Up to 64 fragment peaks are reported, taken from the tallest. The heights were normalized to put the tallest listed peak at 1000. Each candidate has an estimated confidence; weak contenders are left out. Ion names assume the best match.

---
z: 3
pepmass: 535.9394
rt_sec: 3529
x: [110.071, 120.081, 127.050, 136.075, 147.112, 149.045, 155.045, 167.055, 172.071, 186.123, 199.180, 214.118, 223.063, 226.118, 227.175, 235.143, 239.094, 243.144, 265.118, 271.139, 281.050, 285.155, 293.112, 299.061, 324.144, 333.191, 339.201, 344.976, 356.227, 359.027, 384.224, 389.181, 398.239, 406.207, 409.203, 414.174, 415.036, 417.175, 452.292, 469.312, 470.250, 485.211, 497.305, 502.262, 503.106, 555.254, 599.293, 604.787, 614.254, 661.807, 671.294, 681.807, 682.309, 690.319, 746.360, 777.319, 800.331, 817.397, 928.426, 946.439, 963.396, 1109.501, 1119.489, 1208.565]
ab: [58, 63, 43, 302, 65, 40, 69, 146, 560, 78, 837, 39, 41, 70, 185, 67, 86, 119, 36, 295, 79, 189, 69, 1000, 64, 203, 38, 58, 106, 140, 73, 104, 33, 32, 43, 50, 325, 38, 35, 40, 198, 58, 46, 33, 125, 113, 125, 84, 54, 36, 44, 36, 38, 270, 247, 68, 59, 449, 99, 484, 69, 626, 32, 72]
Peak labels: 110.071 [immonium H], 120.081 [immonium F], 136.075 [immonium Y], 147.112 [y(1)], 172.071 [GN internal], 186.123 [NV-CO internal], 199.180 [a(2)], 214.118 [NV internal], 227.175 [b(2)], 265.118 [YE-CO internal], 271.139 [GNV internal], 285.155 [LGN internal], 293.112 [YE internal], 324.144 [HW internal], 333.191 [y(2)], 384.224 [LGNV internal], 398.239 [b(4)], 409.203 [y(6)++], 414.174 [FEH internal], 469.312 [a(5)], 470.250 [y(3)], 485.211 [AFEH internal], 497.305 [b(5)], 555.254 [y(8)++], 599.293 [y(4)], 604.787 [y(9)++], 661.807 [y(10)++], 681.807 [y(11)-NH3++], 682.309 [y(11)-NH3++ M+1], 690.319 [y(11)++], 746.360 [y(5)], 817.397 [y(6)], 928.426 [y(7)-H2O], 946.439 [y(7)], 1109.501 [y(8)], 1208.565 [y(9)]
Possible identities:
1. LLGNVYEAFEHWK (near certain)
Mods: none
Chemical formula: C77H108N18O20
Matched intensity: 67%
Measured neutral mass: 1604.796 Da
Order not shown by the fragments: none

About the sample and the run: Source organism: Homo sapiens. Precursor fragmentation: HCD.